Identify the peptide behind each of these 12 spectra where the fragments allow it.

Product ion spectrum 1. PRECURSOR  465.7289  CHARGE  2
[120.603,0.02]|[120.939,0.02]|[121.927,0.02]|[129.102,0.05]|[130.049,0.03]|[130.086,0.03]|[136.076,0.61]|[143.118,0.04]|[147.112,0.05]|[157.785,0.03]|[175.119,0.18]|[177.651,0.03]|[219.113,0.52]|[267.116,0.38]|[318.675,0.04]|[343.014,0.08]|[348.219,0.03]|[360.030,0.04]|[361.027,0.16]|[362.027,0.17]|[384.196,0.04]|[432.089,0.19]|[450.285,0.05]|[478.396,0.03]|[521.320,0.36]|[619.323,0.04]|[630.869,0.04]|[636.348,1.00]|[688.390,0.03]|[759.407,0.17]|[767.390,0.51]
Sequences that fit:
1. YMDAFKR 90%
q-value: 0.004
Fragment annotation:
[120.603,0.02] unknown|[120.939,0.02] unknown|[121.927,0.02] unknown|[129.102,0.05] unknown|[130.049,0.03] unknown|[130.086,0.03] unknown|[136.076,0.61] Y immonium|[143.118,0.04] unknown|[147.112,0.05] unknown|[157.785,0.03] unknown|[175.119,0.18] y1|[177.651,0.03] unknown|[219.113,0.52] internal AF|[267.116,0.38] a2|[318.675,0.04] y5 2+|[343.014,0.08] unknown|[348.219,0.03] unknown|[360.030,0.04] unknown|[361.027,0.16] unknown|[362.027,0.17] unknown|[384.196,0.04] y6 2+|[432.089,0.19] unknown|[450.285,0.05] y3|[478.396,0.03] unknown|[521.320,0.36] y4|[619.323,0.04] y5-NH3|[630.869,0.04] unknown|[636.348,1.00] y5|[688.390,0.03] unknown|[759.407,0.17] unknown|[767.390,0.51] y6

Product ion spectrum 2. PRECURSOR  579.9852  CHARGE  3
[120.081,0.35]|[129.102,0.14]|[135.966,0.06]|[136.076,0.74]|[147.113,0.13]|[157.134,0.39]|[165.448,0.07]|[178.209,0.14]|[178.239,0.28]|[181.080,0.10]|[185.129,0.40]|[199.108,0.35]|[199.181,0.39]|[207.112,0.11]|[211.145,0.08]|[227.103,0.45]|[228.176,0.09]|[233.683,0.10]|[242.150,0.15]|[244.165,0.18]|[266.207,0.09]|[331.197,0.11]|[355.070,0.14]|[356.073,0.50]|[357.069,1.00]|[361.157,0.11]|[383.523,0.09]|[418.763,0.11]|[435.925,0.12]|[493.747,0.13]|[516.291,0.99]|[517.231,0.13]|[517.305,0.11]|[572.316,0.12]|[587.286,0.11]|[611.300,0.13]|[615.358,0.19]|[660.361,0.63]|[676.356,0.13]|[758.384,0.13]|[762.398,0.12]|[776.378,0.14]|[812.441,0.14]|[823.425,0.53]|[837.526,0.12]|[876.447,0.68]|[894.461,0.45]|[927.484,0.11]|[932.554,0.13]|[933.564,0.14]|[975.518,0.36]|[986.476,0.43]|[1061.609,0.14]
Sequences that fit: unassigned

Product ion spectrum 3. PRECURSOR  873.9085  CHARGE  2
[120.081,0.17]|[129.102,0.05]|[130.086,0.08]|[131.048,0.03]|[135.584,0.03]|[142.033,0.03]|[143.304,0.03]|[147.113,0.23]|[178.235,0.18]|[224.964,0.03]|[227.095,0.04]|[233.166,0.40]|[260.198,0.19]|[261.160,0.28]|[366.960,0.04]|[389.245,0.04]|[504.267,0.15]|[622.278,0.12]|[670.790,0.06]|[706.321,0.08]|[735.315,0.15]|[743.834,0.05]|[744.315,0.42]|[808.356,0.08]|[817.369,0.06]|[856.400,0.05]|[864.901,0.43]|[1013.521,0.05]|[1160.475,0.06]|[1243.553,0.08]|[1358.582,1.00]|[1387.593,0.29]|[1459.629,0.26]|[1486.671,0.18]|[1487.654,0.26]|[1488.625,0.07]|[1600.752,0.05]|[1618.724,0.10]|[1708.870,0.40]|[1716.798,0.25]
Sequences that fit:
1. QPMQSTHSAAFGDEIK 30%
2. other 70%
Fragment annotation:
[120.081,0.17] F immonium|[129.102,0.05] y1-H2O|[130.086,0.08] y1-NH3|[131.048,0.03] unknown|[135.584,0.03] unknown|[142.033,0.03] unknown|[143.304,0.03] unknown|[147.113,0.23] y1|[178.235,0.18] unknown|[224.964,0.03] unknown|[227.095,0.04] unknown|[233.166,0.40] unknown|[260.198,0.19] y2|[261.160,0.28] unknown|[366.960,0.04] unknown|[389.245,0.04] unknown|[504.267,0.15] y4|[622.278,0.12] b12 2+|[670.790,0.06] b13-H2O 2+|[706.321,0.08] unknown|[735.315,0.15] b14-H2O 2+|[743.834,0.05] unknown|[744.315,0.42] b14 2+|[808.356,0.08] unknown|[817.369,0.06] unknown|[856.400,0.05] unknown|[864.901,0.43] precursor-H2O 2+|[1013.521,0.05] unknown|[1160.475,0.06] unknown|[1243.553,0.08] b12|[1358.582,1.00] b13|[1387.593,0.29] unknown|[1459.629,0.26] unknown|[1486.671,0.18] unknown|[1487.654,0.26] unknown|[1488.625,0.07] unknown|[1600.752,0.05] y15-H2O|[1618.724,0.10] unknown|[1708.870,0.40] unknown|[1716.798,0.25] unknown

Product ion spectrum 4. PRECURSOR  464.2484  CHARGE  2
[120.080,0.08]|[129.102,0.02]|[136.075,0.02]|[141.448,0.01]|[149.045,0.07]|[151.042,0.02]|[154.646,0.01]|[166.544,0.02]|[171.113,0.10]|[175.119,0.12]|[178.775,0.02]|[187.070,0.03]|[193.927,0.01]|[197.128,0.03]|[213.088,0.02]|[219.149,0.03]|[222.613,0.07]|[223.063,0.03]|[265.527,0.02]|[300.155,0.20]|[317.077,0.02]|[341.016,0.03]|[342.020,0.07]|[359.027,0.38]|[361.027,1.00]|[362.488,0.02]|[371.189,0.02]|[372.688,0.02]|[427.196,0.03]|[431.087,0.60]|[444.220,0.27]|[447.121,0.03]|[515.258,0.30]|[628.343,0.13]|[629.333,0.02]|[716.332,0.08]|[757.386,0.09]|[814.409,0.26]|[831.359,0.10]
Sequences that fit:
1. LGEIAPGDR 95%
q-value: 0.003
Fragment annotation:
[120.080,0.08] unknown|[129.102,0.02] unknown|[136.075,0.02] unknown|[141.448,0.01] unknown|[149.045,0.07] unknown|[151.042,0.02] unknown|[154.646,0.01] unknown|[166.544,0.02] unknown|[171.113,0.10] b2|[175.119,0.12] y1|[178.775,0.02] unknown|[187.070,0.03] unknown|[193.927,0.01] unknown|[197.128,0.03] unknown|[213.088,0.02] unknown|[219.149,0.03] unknown|[222.613,0.07] y4 2+|[223.063,0.03] unknown|[265.527,0.02] unknown|[300.155,0.20] b3|[317.077,0.02] unknown|[341.016,0.03] unknown|[342.020,0.07] unknown|[359.027,0.38] unknown|[361.027,1.00] unknown|[362.488,0.02] unknown|[371.189,0.02] unknown|[372.688,0.02] unknown|[427.196,0.03] y4-NH3|[431.087,0.60] unknown|[444.220,0.27] y4|[447.121,0.03] unknown|[515.258,0.30] y5|[628.343,0.13] y6|[629.333,0.02] unknown|[716.332,0.08] unknown|[757.386,0.09] y7|[814.409,0.26] y8|[831.359,0.10] unknown

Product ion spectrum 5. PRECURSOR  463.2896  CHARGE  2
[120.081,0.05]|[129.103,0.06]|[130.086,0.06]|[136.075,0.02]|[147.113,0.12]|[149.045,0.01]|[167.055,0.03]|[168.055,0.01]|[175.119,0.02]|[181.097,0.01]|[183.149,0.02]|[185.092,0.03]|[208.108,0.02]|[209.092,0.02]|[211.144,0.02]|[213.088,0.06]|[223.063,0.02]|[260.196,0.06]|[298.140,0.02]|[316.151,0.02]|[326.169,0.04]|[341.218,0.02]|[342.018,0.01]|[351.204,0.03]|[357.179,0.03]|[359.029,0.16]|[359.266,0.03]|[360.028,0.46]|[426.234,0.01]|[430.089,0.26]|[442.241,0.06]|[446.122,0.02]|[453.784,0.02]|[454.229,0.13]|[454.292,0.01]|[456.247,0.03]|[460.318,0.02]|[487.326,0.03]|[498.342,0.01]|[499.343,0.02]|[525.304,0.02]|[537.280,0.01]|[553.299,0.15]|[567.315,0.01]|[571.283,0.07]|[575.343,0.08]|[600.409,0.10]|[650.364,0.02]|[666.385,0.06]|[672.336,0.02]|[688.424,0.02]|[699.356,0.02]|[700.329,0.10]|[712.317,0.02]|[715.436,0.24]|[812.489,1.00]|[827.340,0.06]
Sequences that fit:
1. EPVLNILK 65%
2. other 35%
Fragment annotation:
[120.081,0.05] unknown|[129.103,0.06] y1-H2O|[130.086,0.06] y1-NH3|[136.075,0.02] unknown|[147.113,0.12] y1|[149.045,0.01] unknown|[167.055,0.03] unknown|[168.055,0.01] unknown|[175.119,0.02] unknown|[181.097,0.01] unknown|[183.149,0.02] unknown|[185.092,0.03] unknown|[208.108,0.02] unknown|[209.092,0.02] b2-H2O|[211.144,0.02] unknown|[213.088,0.06] unknown|[223.063,0.02] unknown|[260.196,0.06] y2|[298.140,0.02] unknown|[316.151,0.02] unknown|[326.169,0.04] b3|[341.218,0.02] unknown|[342.018,0.01] unknown|[351.204,0.03] unknown|[357.179,0.03] unknown|[359.029,0.16] unknown|[359.266,0.03] unknown|[360.028,0.46] unknown|[426.234,0.01] unknown|[430.089,0.26] unknown|[442.241,0.06] unknown|[446.122,0.02] unknown|[453.784,0.02] unknown|[454.229,0.13] unknown|[454.292,0.01] precursor-H2O 2+|[456.247,0.03] unknown|[460.318,0.02] unknown|[487.326,0.03] y4|[498.342,0.01] unknown|[499.343,0.02] unknown|[525.304,0.02] a5|[537.280,0.01] unknown|[553.299,0.15] b5|[567.315,0.01] unknown|[571.283,0.07] unknown|[575.343,0.08] unknown|[600.409,0.10] y5|[650.364,0.02] unknown|[666.385,0.06] b6|[672.336,0.02] unknown|[688.424,0.02] unknown|[699.356,0.02] unknown|[700.329,0.10] unknown|[712.317,0.02] unknown|[715.436,0.24] unknown|[812.489,1.00] unknown|[827.340,0.06] unknown

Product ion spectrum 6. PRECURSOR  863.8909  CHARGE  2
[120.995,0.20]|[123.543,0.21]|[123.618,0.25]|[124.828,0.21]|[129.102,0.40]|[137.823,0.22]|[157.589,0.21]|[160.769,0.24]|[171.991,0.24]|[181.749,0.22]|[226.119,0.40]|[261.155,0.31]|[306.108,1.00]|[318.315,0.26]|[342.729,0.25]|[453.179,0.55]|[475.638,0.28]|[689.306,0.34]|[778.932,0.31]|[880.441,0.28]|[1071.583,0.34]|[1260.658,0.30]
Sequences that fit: unidentified

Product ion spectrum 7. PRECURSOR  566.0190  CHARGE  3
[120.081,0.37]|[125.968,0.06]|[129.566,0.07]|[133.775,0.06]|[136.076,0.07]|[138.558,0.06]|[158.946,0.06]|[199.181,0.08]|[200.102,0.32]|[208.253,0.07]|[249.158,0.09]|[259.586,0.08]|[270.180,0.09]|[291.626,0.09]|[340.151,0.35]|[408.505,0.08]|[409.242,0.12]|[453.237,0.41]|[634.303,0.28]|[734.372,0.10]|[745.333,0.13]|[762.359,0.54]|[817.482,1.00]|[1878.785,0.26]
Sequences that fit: no confident match

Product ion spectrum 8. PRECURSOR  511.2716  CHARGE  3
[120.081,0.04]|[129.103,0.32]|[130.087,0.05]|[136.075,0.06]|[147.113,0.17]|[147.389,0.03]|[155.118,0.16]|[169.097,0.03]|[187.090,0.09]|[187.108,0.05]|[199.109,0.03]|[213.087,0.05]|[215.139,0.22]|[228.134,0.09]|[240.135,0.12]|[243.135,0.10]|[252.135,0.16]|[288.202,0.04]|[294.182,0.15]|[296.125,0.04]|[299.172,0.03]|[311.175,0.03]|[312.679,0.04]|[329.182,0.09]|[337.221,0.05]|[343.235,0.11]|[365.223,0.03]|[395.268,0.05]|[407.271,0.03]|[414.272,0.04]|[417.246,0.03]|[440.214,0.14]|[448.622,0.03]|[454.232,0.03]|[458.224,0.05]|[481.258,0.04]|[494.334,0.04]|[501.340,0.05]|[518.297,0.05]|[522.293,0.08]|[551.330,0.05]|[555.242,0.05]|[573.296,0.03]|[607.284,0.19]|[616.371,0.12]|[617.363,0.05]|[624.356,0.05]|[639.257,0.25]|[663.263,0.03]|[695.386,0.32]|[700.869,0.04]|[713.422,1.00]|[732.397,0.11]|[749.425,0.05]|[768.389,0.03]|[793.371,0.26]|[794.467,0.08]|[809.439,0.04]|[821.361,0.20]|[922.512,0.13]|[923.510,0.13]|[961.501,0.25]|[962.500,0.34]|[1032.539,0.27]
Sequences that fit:
1. LEEKAPDQVDIFK 85%
2. LEEKAPDQVEVFK 10%
Another sequence also explains some of the peaks.
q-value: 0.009
Fragment annotation for the leading candidate:
[120.081,0.04] F immonium|[129.103,0.32] y1-H2O|[130.087,0.05] y1-NH3|[136.075,0.06] unknown|[147.113,0.17] y1|[147.389,0.03] unknown|[155.118,0.16] unknown|[169.097,0.03] unknown|[187.090,0.09] unknown|[187.108,0.05] unknown|[199.109,0.03] unknown|[213.087,0.05] unknown|[215.139,0.22] a2|[228.134,0.09] unknown|[240.135,0.12] unknown|[243.135,0.10] b2|[252.135,0.16] unknown|[288.202,0.04] unknown|[294.182,0.15] y2|[296.125,0.04] unknown|[299.172,0.03] unknown|[311.175,0.03] internal EKA-H2O|[312.679,0.04] unknown|[329.182,0.09] internal EKA|[337.221,0.05] unknown|[343.235,0.11] unknown|[365.223,0.03] unknown|[395.268,0.05] unknown|[407.271,0.03] y3|[414.272,0.04] unknown|[417.246,0.03] unknown|[440.214,0.14] internal PDQV|[448.622,0.03] unknown|[454.232,0.03] unknown|[458.224,0.05] internal EEKA|[481.258,0.04] y8 2+|[494.334,0.04] unknown|[501.340,0.05] unknown|[518.297,0.05] unknown|[522.293,0.08] y4|[551.330,0.05] unknown|[555.242,0.05] internal PDQVD|[573.296,0.03] unknown|[607.284,0.19] unknown|[616.371,0.12] unknown|[617.363,0.05] unknown|[624.356,0.05] unknown|[639.257,0.25] unknown|[663.263,0.03] unknown|[695.386,0.32] unknown|[700.869,0.04] unknown|[713.422,1.00] unknown|[732.397,0.11] y6-NH3|[749.425,0.05] y6|[768.389,0.03] unknown|[793.371,0.26] unknown|[794.467,0.08] unknown|[809.439,0.04] unknown|[821.361,0.20] unknown|[922.512,0.13] unknown|[923.510,0.13] unknown|[961.501,0.25] y8|[962.500,0.34] unknown|[1032.539,0.27] y9

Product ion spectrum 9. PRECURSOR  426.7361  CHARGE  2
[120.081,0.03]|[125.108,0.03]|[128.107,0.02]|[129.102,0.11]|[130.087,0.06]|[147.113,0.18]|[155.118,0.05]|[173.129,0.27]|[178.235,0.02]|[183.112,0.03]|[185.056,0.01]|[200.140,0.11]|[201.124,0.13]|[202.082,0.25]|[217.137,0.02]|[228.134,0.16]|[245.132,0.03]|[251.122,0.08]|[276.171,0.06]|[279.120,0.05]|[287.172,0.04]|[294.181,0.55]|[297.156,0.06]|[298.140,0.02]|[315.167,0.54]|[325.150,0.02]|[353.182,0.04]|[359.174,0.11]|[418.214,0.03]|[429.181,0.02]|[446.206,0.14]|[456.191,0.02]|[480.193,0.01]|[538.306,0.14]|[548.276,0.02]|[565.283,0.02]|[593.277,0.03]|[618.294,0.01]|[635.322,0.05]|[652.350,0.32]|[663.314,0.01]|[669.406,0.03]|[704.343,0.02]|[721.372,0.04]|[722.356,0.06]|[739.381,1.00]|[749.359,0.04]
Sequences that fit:
1. LSNIMFK 85%
2. other 15%
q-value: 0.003
Fragment annotation:
[120.081,0.03] F immonium|[125.108,0.03] unknown|[128.107,0.02] unknown|[129.102,0.11] y1-H2O|[130.087,0.06] y1-NH3|[147.113,0.18] y1|[155.118,0.05] unknown|[173.129,0.27] a2|[178.235,0.02] unknown|[183.112,0.03] b2-H2O|[185.056,0.01] unknown|[200.140,0.11] internal NI-CO|[201.124,0.13] b2|[202.082,0.25] internal SN|[217.137,0.02] internal IM-CO|[228.134,0.16] internal NI|[245.132,0.03] internal IM|[251.122,0.08] unknown|[276.171,0.06] y2-H2O|[279.120,0.05] unknown|[287.172,0.04] a3|[294.181,0.55] y2|[297.156,0.06] b3-H2O|[298.140,0.02] b3-NH3|[315.167,0.54] b3|[325.150,0.02] unknown|[353.182,0.04] unknown|[359.174,0.11] internal NIM|[418.214,0.03] unknown|[429.181,0.02] unknown|[446.206,0.14] internal SNIM|[456.191,0.02] unknown|[480.193,0.01] unknown|[538.306,0.14] y4|[548.276,0.02] unknown|[565.283,0.02] unknown|[593.277,0.03] unknown|[618.294,0.01] unknown|[635.322,0.05] y5-NH3|[652.350,0.32] y5|[663.314,0.01] unknown|[669.406,0.03] unknown|[704.343,0.02] unknown|[721.372,0.04] y6-H2O|[722.356,0.06] y6-NH3|[739.381,1.00] y6|[749.359,0.04] unknown

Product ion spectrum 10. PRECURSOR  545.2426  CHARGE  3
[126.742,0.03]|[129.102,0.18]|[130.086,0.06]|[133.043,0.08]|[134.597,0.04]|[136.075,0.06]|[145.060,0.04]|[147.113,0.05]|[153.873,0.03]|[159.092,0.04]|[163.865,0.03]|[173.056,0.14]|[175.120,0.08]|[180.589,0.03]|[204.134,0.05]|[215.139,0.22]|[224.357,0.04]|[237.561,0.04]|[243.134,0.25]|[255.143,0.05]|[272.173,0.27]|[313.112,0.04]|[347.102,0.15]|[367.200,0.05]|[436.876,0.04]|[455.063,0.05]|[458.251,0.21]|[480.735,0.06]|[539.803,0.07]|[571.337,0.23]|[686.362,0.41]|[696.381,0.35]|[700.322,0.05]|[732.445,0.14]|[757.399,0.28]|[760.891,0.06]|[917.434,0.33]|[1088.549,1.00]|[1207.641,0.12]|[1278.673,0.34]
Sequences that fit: no confident match

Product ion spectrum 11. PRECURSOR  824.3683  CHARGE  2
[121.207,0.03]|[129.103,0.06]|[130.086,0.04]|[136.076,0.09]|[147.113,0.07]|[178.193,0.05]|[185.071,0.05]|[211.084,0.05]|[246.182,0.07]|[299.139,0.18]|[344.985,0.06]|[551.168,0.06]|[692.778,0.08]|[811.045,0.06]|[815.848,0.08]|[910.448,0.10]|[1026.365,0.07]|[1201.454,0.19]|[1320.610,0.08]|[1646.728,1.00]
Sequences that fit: no reliable match

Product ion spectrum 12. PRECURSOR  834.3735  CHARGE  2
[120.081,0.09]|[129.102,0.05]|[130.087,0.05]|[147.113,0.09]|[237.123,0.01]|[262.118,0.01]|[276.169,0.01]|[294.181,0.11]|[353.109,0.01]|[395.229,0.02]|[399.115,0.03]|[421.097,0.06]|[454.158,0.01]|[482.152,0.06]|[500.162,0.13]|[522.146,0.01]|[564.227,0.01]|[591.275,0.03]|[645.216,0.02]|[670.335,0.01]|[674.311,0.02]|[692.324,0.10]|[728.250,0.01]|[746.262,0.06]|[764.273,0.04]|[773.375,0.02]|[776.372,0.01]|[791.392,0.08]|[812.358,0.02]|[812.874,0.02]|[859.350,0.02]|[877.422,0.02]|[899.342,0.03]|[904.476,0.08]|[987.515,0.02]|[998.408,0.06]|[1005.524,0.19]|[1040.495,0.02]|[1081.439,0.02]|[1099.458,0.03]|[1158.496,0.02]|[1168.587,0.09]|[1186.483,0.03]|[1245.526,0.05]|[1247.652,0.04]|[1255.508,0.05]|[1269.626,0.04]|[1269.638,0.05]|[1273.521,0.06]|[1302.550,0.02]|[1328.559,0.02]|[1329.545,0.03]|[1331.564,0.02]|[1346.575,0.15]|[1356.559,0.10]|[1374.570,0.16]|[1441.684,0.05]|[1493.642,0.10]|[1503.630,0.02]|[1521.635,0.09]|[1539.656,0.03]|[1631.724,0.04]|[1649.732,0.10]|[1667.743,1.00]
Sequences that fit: none found

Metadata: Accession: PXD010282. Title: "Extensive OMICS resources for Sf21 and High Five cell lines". Species in the dataset: Spodoptera frugiperda and Trichoplusia ni. Proteins were subjected to digestion with trypsin. The peak lists were processed by MaxQuant, which moves fragments of known charge to their 1+ m/z.